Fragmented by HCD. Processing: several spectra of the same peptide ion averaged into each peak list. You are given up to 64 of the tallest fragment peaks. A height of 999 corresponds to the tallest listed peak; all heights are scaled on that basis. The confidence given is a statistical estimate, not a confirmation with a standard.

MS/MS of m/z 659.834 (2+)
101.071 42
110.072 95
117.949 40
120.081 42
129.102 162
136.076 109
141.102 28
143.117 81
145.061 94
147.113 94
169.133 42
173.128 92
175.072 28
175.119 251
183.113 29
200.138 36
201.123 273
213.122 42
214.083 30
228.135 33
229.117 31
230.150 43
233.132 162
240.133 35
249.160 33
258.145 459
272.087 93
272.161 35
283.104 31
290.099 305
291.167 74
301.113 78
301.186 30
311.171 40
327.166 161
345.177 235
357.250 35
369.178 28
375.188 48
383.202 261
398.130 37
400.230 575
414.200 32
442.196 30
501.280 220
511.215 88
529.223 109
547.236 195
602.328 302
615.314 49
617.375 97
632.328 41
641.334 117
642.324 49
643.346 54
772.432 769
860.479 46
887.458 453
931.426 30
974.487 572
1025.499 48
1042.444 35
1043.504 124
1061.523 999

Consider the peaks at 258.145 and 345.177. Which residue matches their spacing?
That is a gap of 87.032, so it matches serine (S) (residue mass 87.032).

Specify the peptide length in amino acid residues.
Peptide length = 14 residues.

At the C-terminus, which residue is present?
That is arginine (R).

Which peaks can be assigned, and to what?
y1 = 175.12 | y4 = 400.23 | y5 = 501.28 | y6 = 602.33 | y8 = 772.43 | y9 = 887.46 | y10 = 974.49 | y11 = 1061.52 | b2 = 145.06 | b3 = 258.15 | b4 = 345.18 | b6 = 547.24 | y4-NH3 = 383.20 | y7-H2O = 641.33 | y11-H2O = 1043.50 | b3-H2O = 240.13 | b4-H2O = 327.17 | b5-H2O = 414.20 | b6-H2O = 529.22 | a3 = 230.15 | int IS-CO = 173.13 | int SS = 175.07 | int IS-H2O = 183.11 | int IS = 201.12 | int DI = 229.12 | int SSD-H2O = 272.09 | int IGT = 272.16 | int SSD = 290.10

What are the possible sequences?
SGISSDIGTTPGAR, 0.99

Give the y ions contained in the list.
y1, y4, y5, y6, y8, y9, y10 and y11.

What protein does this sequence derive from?
Uncharacterized protein YjjI (yjjI, P37342), residues 379 to 392.